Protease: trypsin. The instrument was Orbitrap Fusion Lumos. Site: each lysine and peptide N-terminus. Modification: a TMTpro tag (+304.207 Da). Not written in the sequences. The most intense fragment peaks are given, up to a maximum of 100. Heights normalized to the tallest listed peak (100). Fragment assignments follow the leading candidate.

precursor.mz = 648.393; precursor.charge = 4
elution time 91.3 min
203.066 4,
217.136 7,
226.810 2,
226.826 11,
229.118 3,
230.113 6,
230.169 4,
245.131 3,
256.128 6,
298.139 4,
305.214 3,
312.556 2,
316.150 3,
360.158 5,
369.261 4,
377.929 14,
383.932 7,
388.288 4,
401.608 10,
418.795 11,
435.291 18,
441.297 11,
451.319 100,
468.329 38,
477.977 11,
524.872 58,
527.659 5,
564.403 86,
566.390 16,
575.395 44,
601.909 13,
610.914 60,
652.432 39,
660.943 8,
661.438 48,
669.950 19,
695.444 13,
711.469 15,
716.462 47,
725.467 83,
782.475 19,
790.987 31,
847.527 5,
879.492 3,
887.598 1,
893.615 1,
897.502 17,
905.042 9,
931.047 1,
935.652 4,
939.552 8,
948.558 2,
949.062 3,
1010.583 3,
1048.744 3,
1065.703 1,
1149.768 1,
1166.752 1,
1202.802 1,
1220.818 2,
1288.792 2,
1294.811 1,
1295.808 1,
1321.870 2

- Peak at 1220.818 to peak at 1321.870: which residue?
  The gap is 101.052, which matches threonine (T), residue mass 101.048.

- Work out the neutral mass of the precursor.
  The calculation (m/z − 1.00728) × 4 returns 2589.543 Da.

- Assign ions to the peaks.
  203.066 = internal-DS | 217.136 = internal-ML-CO | 229.118 = internal-LD | 230.113 = internal-TQ | 245.131 = internal-ML | 298.139 = internal-LDS-H2O | 305.214 = cleaved tag | 316.150 = internal-LDS | 360.158 = internal-MLD | 369.261 = b1++ | 418.795 = b2++ | 451.319 = y1 | 468.329 = b3++ | 524.872 = b4++ | 564.403 = y2 | 566.390 = b5-H2O++ | 575.395 = b5++ | 601.909 = b6-H2O++ | 610.914 = b6++ | 652.432 = b7-H2O++ | 661.438 = b7++ | 695.444 = y3 | 716.462 = b8-H2O++ | 725.467 = b8++ | 782.475 = y4 | 790.987 = b9++ | 847.527 = b10++ | 879.492 = y5-H2O | 897.502 = y5 | 905.042 = b11++ | 935.652 = b3 | 939.552 = b12-H2O++ | 948.558 = b12++ | 949.062 = b12++ 13C | 1010.583 = y6 | 1048.744 = b4 | 1202.802 = b6-H2O | 1220.818 = b6 | 1321.870 = b7

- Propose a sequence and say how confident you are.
  KVVITATQMLDSMIK (prob. 0.99)